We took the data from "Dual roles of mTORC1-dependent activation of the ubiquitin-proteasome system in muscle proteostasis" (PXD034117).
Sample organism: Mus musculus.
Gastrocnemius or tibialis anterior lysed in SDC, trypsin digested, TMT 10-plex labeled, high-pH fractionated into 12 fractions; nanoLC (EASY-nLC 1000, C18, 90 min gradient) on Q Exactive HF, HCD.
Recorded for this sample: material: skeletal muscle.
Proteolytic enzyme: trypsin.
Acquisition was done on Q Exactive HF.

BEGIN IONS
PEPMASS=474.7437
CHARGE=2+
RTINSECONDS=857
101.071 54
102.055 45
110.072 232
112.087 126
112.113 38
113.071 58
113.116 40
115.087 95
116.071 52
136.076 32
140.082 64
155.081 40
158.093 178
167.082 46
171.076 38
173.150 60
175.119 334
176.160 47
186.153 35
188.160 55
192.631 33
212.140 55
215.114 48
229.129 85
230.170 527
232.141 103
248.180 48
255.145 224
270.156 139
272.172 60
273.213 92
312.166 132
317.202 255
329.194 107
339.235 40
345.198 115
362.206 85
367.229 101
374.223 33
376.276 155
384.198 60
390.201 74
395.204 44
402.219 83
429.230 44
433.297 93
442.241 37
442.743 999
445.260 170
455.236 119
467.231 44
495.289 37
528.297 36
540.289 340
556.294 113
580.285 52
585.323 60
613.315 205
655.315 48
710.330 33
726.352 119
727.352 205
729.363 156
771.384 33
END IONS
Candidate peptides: {"[+229.1629]-DGAM[+15.9949]GPR": 0.98}
Modified residues: a TMT 6/10/11-plex tag on the N-terminus and oxidation on M4; Molecular formula: C35[13C]4H66N11[15N]O13S; Precursor error: +3.3 ppm; Intensity explained: 55%; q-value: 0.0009; From protein: Collagen alpha-1(XII) chain (Col12a1, Q60847); Taxon: Mus musculus; Observed mass: 947.473 Da
Peak annotations: 112.087 immonium R-NH3; 158.093 y(1)-NH3; 175.119 y(1); 230.170 cleaved tag; 255.145 y(2)-NH3; 272.172 y(2); 312.166 y(3)-NH3; 317.202 a(1); 329.194 y(3); 345.198 b(1); 374.223 a(2); 402.219 b(2); 442.743 precursor-CH4SO++; 445.260 a(3); 540.289 y(6)-CH4SO; 556.294 b(4)-CH4SO; 613.315 b(5)-CH4SO